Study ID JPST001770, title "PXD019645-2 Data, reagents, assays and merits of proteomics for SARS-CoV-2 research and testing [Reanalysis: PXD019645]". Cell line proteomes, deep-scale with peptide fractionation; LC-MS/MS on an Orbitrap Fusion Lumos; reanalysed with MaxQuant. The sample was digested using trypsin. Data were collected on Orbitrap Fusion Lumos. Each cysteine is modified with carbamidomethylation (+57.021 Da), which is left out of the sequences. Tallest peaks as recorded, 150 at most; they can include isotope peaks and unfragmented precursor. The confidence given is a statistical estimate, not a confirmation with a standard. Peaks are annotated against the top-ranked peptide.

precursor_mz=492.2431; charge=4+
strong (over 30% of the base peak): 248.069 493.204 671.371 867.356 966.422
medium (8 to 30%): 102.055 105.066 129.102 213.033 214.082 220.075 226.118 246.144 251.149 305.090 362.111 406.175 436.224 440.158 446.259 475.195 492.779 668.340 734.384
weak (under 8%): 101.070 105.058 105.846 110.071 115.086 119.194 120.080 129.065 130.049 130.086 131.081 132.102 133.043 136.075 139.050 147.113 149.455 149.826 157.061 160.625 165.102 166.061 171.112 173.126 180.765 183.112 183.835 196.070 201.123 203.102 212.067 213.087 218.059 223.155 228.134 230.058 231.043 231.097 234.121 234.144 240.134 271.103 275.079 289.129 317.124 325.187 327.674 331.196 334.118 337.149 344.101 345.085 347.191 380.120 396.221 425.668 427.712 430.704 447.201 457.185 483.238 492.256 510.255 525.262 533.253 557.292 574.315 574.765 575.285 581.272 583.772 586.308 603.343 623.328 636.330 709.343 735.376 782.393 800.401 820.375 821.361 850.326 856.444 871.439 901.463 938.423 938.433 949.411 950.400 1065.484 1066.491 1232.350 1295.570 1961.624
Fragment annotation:
- 147.113: y1
- 347.191: y3
- 446.259: y4
- 574.315: y5
- 671.371: y6
- 800.401: y7
- 901.463: y8
- 636.330: y12 2+
- 581.272: b5
- 867.356: b8
- 966.422: b9
- 1065.484: b10
- 533.253: b10 2+
- 583.772: b11 2+
- 1295.570: b12
- 129.102: y1-H2O
- 130.086: y1-NH3
- 557.292: y5-NH3
- 327.674: y6-NH3 2+
- 782.393: y7-H2O
- 850.326: b8-NH3
- 425.668: b8-NH3 2+
- 949.411: b9-NH3
- 475.195: b9-NH3 2+
- 574.765: b11-H2O 2+
- 938.433: a9
- 325.187: PQV internal
- 396.221: PQVA internal
- 525.262: PQVAE internal
- 101.070: Imm-Q
- 102.055: Imm-E
- 110.071: Imm-H
- 1066.491: b10 isotope
Best candidate: KGHEENGDVVTEPQVAEK
Probability correct: 99%
Elemental formula: C82H132N24O32 | Precursor mass error: -0.3 ppm | Matched intensity: 39% | Precursor neutral mass: 1964.943 Da